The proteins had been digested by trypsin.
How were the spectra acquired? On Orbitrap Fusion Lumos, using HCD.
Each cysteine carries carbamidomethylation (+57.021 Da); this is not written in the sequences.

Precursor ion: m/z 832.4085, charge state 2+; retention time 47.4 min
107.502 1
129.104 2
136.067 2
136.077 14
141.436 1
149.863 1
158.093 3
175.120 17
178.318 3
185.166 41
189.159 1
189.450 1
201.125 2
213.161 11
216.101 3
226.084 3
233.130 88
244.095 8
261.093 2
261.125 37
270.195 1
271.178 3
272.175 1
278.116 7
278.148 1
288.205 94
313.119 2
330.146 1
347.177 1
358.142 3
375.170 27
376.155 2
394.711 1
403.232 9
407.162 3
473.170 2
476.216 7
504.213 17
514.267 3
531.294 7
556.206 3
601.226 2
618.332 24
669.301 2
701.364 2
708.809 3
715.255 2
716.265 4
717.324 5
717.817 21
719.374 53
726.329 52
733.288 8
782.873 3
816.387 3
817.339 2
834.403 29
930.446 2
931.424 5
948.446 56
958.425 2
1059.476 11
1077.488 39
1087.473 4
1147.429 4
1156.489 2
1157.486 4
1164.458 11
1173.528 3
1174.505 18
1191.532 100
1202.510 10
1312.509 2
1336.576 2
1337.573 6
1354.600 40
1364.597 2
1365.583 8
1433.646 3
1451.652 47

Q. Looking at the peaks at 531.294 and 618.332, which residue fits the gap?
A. Gap 87.038: serine (S), residue mass 87.032.

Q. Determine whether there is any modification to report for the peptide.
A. No modification to report.

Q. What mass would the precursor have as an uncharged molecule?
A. 1662.802 Da = 2 × (m/z − 1.00728).

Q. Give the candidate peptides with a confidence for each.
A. VIPYNENDTSQDLR
How sure: 0.99

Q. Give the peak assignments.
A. 1191.532 y10, 288.205 y2, 233.130 PY-CO internal, 948.446 y8, 719.374 y6, 726.329 y12 2+, 1451.652 y12, 185.166 a2, 1354.600 y11, 1077.488 y9, 261.125 PY internal, 834.403 y7, 375.170 PYN internal, 618.332 y5, 717.817 y12-NH3 2+, 1174.505 y10-NH3, 504.213 PYNE internal, 175.120 y1, 136.077 Imm-Y, 1059.476 y9-H2O, 213.161 b2, 403.232 y3, 244.095 NE internal, 733.288 PYNEND internal, 278.116 YN internal, 531.294 y4, 1337.573 y11-NH3, 931.424 y8-NH3, 717.324 y12-H2O 2+, 271.178 y2-NH3, 1173.528 y10-H2O, 1433.646 y12-H2O, 782.873 y13 2+, 216.101 SQ internal, 158.093 y1-NH3, 816.387 y7-H2O, 407.162 YNE internal, 514.267 y4-NH3, 226.084 NE-H2O internal, 473.170 NEND internal, 701.364 y6-H2O, 1336.576 y11-H2O, 270.195 y2-H2O

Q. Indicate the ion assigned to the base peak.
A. The peak at m/z 1191.532 is assigned to y10, which represents the last 10 residues (NENDTSQDLR), charge 1+.

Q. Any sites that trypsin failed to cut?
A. None present.